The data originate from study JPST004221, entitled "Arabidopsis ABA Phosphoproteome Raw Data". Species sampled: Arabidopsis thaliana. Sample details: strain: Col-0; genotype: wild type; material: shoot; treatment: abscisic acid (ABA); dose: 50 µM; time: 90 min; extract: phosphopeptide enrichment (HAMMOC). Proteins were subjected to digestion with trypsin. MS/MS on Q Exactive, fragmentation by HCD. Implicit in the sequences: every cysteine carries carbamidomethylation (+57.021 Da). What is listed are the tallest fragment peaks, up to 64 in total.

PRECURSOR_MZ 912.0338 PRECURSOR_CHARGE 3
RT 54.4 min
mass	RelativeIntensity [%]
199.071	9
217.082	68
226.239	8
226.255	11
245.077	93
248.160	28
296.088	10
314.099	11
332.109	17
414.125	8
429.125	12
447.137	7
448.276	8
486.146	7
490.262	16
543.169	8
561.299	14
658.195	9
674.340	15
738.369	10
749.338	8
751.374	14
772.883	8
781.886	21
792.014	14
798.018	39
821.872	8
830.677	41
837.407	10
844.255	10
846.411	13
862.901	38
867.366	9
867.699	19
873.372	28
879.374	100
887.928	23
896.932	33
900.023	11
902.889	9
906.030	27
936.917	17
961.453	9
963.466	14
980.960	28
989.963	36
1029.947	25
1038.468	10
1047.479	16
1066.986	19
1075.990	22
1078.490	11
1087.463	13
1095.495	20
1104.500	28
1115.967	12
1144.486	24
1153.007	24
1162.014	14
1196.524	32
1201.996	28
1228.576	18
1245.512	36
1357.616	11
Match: DESDGGDGETES(+79.97)QRLDEEEQTVTK
Est. probability: 90%
Other possibilities: DESDGGDGET(+79.97)ESQRLDEEEQTVTK (5%)
PTMs: phosphorylation on S12 | Calculated monoisotopic mass: 2733.0774 Da | Error: +0.8 ppm | Bond coverage: 14 of 23 | Neutral mass: 2733.080 Da
Ions assigned for the first candidate:
* 217.082 = a2+
* 245.077 = b2+
* 248.160 = y2+
* 314.099 = b3-H2O+
* 332.109 = b3+
* 429.125 = b4-H2O+
* 447.137 = b4+
* 448.276 = y4+
* 486.146 = b5-H2O+
* 543.169 = b6-H2O+
* 658.195 = b7-H2O+
* 674.340 = y11++
* 738.369 = y12++
* 772.883 = y13-H3PO4++
* 821.872 = y13++
* 830.677 = y22+++
* 837.407 = y14-H3PO4++
* 844.255 = b9-H2O+
* 879.374 = p-H3PO4+++
* 887.928 = y15-H3PO4++
* 906.030 = p-H2O+++
* 936.917 = y15++
* 963.466 = y8+
* 980.960 = y17-H3PO4++
* 1029.947 = y17++
* 1038.468 = y18-H3PO4++
* 1066.986 = y19-H3PO4++
* 1078.490 = y9+
* 1087.463 = y18++
* 1095.495 = y20-H3PO4++
* 1115.967 = y19++
* 1144.486 = y20++
* 1153.007 = y21-H3PO4++
* 1196.524 = y22-H3PO4++
* 1201.996 = y21++
* 1245.512 = y22++